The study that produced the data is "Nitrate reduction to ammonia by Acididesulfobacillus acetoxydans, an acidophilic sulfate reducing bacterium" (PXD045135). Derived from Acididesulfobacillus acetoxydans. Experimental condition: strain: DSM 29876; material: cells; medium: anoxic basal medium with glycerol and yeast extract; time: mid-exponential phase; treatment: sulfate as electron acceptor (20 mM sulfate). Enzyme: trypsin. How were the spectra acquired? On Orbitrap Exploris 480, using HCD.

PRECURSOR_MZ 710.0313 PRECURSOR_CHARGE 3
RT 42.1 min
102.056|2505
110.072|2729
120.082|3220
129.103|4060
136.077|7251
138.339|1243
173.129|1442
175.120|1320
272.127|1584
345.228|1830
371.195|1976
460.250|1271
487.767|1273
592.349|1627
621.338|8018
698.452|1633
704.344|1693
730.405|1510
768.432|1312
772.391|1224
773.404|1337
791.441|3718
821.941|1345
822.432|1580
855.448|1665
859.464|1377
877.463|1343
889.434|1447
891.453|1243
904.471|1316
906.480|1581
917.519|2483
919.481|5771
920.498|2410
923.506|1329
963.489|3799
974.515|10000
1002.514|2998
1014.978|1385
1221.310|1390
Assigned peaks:
a9 974.515
y5 621.338
immonium Y 136.077
y9 963.489
y7 791.441
immonium F 120.082
b9 1002.514
immonium H 110.072
immonium E 102.056
y3 345.228
p-NH3+++ 704.344
y8 906.480
b8 889.434
y18++ 1014.978
y1 175.120
Peptide call: VSVFDHGFLYGDGIFEGIR (0.90)
Molecular formula: C100H142N24O28
Monoisotopic mass: 2127.0425 Da
Precursor mass error: +13.9 ppm
Cleavages seen: 9 of 18
Source protein: Branched-chain-amino-acid aminotransferase (ilvE, A0A8S0WG78)
Protein's organism: Acididesulfobacillus acetoxydans
Residues whose order the peaks leave open: S2-F8, G13-I14, F15-E16, G17-I18
Probably co-isolated: VHLIEPLDYEPFANLMAR [z=3] - b5 592.349, y7 822.432, b8 917.519, y8 919.481